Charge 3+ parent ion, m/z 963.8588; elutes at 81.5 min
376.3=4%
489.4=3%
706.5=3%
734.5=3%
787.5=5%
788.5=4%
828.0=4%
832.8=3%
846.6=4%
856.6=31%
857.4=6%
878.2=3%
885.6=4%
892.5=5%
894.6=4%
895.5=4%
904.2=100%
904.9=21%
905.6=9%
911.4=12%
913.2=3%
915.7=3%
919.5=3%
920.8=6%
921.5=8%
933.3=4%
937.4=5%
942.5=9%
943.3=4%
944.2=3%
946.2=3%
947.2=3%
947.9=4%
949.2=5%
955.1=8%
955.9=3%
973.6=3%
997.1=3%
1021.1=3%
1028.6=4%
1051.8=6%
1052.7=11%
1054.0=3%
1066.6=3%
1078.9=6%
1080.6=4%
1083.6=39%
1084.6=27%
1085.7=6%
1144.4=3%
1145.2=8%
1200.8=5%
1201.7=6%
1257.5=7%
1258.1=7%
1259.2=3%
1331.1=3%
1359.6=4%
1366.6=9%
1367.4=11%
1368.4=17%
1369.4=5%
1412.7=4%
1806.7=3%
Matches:
1. [TMT6plex]-FC[Nethylmaleimide]ETTIGC[Nethylmaleimide]K[TMT6plex]DPAQGQLLK[TMT6plex] (prob. 99%)
Modifications: a TMT 6/10/11-plex tag on the N-terminus, N-ethylmaleimide on C2, N-ethylmaleimide on C8, a TMT 6/10/11-plex tag on K9 and a TMT 6/10/11-plex tag on K18
Elemental formula: C120[13C]12H212N27[15N]3O37S2
Calculated monoisotopic mass: 2888.5385 Da
Intensity explained: 41%
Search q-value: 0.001
Organism: Mus musculus
Assignments:
ion	m/z
y(1)	376.3
y(2)	489.4
y(5)	787.5
y(6)	915.7
y(8)	1083.6
y(11)^2	892.5
y(15)^2	1078.9
b(3)	734.5
b(9)^2	846.6
b(10)	1806.7
b(10)^2	904.2
b(14)^2	1080.6
y(8)-NH3	1066.6
y(8)+i	1084.6

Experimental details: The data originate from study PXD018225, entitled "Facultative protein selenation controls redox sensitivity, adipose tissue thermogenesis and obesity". Taxon: Mus musculus. enzyme=trypsin. How were the spectra acquired? On LTQ Orbitrap Velos, using CID. Fragment m/z values are accurate only to about 0.5.